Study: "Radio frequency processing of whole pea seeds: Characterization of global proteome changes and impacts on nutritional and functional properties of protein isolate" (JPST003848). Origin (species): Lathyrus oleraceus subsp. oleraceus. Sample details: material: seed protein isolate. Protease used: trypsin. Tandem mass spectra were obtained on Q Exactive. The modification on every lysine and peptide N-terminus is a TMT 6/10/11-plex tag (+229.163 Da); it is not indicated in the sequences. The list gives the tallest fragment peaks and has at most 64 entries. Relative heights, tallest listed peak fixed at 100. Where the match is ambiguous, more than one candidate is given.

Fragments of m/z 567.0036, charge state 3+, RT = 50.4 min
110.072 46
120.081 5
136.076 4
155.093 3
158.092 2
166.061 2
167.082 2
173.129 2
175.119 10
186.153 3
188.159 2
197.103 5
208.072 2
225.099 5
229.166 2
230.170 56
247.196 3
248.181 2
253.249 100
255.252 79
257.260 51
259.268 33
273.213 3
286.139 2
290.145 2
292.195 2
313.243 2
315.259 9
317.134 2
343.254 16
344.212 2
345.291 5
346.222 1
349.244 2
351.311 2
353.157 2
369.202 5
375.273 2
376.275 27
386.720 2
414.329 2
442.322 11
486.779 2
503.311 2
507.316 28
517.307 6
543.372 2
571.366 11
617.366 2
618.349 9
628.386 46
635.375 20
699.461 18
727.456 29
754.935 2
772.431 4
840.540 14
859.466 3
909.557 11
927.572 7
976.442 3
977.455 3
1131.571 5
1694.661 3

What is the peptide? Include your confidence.
IVEGVLSHQMK (0.99)

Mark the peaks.
376.275 [y1], 507.316 [y2], 635.375 [y3], 772.431 [y4], 386.720 [y4^2], 859.466 [y5], 486.779 [y6^2], 343.254 [b1], 442.322 [b2], 571.366 [b3], 628.386 [b4], 727.456 [b5], 840.540 [b6], 927.572 [b7], 617.366 [y3-H2O], 618.349 [y3-NH3], 909.557 [b7-H2O], 315.259 [a1], 414.329 [a2], 543.372 [a3], 699.461 [a5], 286.139 [int. VEG], 353.157 [int. SHQ], 110.072 [imm. H], 230.170 [cleaved tag]

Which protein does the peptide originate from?
ERBB-3 BINDING PROTEIN 1 (KIW84_056729, A0A9D4X406, Pisum sativum), residues 179 to 189.